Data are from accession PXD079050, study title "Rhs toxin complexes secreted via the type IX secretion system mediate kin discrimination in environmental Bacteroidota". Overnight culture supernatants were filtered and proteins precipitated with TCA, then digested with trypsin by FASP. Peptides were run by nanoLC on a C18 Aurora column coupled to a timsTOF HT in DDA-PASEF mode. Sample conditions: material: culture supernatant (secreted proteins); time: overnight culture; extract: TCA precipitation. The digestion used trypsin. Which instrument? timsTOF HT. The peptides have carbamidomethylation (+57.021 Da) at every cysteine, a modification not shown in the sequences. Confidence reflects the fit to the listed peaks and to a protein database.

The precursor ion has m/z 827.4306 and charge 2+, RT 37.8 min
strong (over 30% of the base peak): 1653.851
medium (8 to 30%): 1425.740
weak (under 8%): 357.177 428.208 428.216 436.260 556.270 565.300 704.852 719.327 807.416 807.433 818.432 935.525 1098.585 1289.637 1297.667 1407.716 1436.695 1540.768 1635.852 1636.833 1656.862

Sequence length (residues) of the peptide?
The peptide is 14 residues long.

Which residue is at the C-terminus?
Lysine, K.

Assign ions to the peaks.
436.260 = y4, 565.300 = y5 +E, 807.433 = y7 +EL, 935.525 = y8 +K, 1098.585 = y9 +Y, 1297.667 = y11 +AQ, 1425.740 = y12 +Q, 1540.768 = y13 +D, 357.177 = b3 +LDQ, 428.216 = b4 +A, 556.270 = b5 +Q, 719.327 = b6 +Y, 1289.637 = b11, 1436.695 = b12 +F, 1407.716 = y12-H2O, 704.852 = y12-NH3++, 818.432 = parent-H2O++, 1653.851 = parent

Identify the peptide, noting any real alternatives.
1. LDQAQYKELEAFAK, 99%

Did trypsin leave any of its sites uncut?
Yes; the enzyme missed 1, after K7.

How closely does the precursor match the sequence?
With a calculated m/z of 827.4278, the error comes to +3.4 ppm.

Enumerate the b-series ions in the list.
b3, b4, b5, b6, b11 and b12.